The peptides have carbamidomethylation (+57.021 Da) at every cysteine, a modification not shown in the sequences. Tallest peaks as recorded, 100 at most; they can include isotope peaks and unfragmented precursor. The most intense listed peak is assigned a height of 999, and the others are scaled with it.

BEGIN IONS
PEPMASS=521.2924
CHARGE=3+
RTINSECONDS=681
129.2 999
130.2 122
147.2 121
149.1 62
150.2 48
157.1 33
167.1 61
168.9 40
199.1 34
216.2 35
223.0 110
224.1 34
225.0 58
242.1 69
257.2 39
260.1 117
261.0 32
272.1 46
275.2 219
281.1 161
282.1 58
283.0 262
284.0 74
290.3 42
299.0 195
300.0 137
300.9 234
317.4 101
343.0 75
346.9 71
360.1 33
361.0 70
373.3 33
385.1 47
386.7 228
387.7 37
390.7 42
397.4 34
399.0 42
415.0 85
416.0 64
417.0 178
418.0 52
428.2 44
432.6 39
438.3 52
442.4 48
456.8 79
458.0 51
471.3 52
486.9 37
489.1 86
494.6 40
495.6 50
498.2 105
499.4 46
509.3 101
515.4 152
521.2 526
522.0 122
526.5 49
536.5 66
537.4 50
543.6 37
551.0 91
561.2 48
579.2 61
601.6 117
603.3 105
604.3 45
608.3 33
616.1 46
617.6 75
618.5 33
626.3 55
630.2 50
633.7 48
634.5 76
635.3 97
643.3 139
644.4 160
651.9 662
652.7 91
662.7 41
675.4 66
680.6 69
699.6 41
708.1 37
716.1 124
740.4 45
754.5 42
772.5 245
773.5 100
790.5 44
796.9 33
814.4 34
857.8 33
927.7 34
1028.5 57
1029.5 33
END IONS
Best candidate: MKTTSLKPADVDKK [near certain]
Chemical formula: C67H120N18O22S
Matched intensity: 40%
Bond coverage: 10 of 13
Protein match: Large ribosomal subunit protein uL13 (rplM, A9W605)
Residues: 1-14
Observed mass: 1560.855 Da
Peak assignments:
147.2  y1 +K
275.2  y2 +K
489.1  y4 +VD
675.4  y6 +AD
772.5  y7 +P
300.9  y8+++ +K
551.0  y10++ +SL
601.6  y11++ +T
651.9  y12++ +T
716.1  y13++ +K
260.1  b2 +MK
790.5  b7
129.2  y1-H2O
635.3  b12-H2O++
386.7  y7++ or b7-H2O++
644.4  b12++ or b6-H2O
515.4  parent-H2O+++
773.5  y7 isotope

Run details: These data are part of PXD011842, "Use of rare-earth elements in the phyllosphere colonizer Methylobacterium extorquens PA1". This sample is of Methylorubrum extorquens PA1 origin. Sample details: strain: PA1; material: bacterial cells. Enzymatic digestion was performed using trypsin. Tandem mass spectra were obtained on Orbitrap Fusion by means of HCD fragmentation. Expect fragment mass errors of up to 0.5 m/z.